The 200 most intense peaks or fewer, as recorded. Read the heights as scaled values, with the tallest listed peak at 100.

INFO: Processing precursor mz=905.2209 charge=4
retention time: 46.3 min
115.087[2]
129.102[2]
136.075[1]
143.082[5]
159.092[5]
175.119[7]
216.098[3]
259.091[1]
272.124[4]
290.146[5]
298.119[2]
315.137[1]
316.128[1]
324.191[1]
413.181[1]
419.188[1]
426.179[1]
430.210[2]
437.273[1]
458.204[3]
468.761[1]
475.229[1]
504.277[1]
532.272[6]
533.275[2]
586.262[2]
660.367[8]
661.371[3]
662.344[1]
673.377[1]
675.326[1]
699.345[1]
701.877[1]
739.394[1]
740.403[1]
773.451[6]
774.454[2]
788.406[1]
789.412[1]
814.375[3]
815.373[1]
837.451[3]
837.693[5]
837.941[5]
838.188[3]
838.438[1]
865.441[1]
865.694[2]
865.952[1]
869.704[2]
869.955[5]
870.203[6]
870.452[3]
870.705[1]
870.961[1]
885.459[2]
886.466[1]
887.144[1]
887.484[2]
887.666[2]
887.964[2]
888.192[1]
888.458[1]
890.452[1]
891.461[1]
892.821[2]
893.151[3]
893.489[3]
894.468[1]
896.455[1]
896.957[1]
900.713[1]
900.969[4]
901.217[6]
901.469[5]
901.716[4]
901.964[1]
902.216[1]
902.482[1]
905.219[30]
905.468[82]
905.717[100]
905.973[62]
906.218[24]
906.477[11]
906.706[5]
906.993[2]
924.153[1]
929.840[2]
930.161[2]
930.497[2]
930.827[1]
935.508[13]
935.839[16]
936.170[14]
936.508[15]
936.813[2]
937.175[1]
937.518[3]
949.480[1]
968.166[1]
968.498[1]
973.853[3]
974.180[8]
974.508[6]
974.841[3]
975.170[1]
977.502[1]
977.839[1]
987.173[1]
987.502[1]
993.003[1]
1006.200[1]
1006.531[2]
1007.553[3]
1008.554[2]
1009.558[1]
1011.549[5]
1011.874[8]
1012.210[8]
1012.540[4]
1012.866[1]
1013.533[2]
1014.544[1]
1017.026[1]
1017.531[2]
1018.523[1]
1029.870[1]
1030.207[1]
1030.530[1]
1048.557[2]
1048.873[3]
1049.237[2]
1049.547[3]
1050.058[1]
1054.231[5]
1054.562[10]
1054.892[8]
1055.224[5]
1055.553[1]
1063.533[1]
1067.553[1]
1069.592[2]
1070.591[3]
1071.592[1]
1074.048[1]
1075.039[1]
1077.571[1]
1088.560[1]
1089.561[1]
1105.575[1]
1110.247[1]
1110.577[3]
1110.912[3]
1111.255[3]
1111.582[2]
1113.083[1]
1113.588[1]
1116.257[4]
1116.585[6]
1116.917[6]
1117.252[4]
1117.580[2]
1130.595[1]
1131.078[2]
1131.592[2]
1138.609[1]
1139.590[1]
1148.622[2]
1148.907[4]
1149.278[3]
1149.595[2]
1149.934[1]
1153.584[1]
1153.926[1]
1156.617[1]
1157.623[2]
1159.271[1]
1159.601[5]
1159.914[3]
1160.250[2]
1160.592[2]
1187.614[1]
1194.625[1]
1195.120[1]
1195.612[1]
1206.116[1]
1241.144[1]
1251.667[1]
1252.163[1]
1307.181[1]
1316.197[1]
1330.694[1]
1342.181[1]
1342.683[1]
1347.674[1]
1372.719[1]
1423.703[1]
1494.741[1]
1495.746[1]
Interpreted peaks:
175.119 y1 +R
290.146 y2 +D
419.188 y3 +E
532.272 y4 +L
660.367 y5 +K
773.451 y6 +I
468.761 y7++ +Y
1007.553 y8 +A
504.277 y8++
662.344 y11++ +GQM
892.821 y23+++
935.508 y24+++ +Q
973.853 y25+++ +D
1011.549 y26+++ +L
1054.231 y27+++ +Q
1116.257 y28+++ +W
1159.271 y29+++ +E
869.704 y29++++
143.082 b2 +AA
272.124 b3 +E
458.204 b4 +W
586.262 b5 +Q
699.345 b6 +L
814.375 b7 +D
1110.247 b29+++
1139.590 b20-NH3++
115.087 a2
430.210 a4
900.713 parent-H2O++++
900.969 parent-NH3++++
905.219 parent++++
298.119 internal-EW-H2O
316.128 internal-EW
136.075 Imm-Y
159.092 Imm-W
533.275 y4 iso1
661.371 y5 iso1
774.454 y6 iso1
815.373 b7 iso1
869.955 y29++++ iso1
870.203 y29++++ iso2
870.452 y29++++ iso3
893.151 y23+++ iso1
893.489 y23+++ iso2
901.217 parent-NH3++++ iso1
901.469 parent-NH3++++ iso2
901.716 parent-NH3++++ iso3
905.468 parent++++ iso1
905.717 parent++++ iso2
905.973 parent++++ iso3
935.839 y24+++ iso1
936.170 y24+++ iso2
936.508 y24+++ iso3
974.180 y25+++ iso1
974.508 y25+++ iso2
974.841 y25+++ iso3
1008.554 y8 iso1
1009.558 y8 iso2
1011.874 y26+++ iso1
1012.210 y26+++ iso2
1012.540 y26+++ iso3
1054.562 y27+++ iso1
1054.892 y27+++ iso2
1055.224 y27+++ iso3
1110.577 b29+++ iso1
1110.912 b29+++ iso2
1111.255 b29+++ iso3
1116.585 y28+++ iso1
1116.917 y28+++ iso2
1117.252 y28+++ iso3
Candidate peptides:
* AAEWQLDQPSWSGRLRITAKGQMAYIKLEDR, secure
Mods: none
Theoretical neutral mass: 3616.8573 Da
Mass error: -0.8 ppm
Matched intensity: 71%
Bond coverage: 16 of 30
Precursor neutral mass: 3616.854 Da

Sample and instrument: The sample is from Homo sapiens. The enzyme used for digestion was trypsin. Acquired with HCD fragmentation.